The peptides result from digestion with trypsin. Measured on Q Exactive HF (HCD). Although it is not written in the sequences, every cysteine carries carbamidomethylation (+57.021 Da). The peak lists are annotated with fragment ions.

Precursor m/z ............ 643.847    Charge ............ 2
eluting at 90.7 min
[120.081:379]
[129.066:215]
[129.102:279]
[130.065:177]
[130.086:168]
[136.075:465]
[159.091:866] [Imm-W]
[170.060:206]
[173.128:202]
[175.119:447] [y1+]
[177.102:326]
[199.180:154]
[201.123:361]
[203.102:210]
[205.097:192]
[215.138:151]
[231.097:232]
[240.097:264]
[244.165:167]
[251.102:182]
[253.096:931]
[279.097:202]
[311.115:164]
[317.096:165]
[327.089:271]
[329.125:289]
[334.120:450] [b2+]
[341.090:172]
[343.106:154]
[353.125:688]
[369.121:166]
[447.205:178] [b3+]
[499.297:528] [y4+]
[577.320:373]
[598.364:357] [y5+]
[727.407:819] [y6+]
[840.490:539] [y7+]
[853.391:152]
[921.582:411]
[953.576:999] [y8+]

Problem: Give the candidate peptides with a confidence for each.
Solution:
* WM[+15.9949]LIEVPVQR (confidence 0.99)

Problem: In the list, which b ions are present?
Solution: b2 and b3.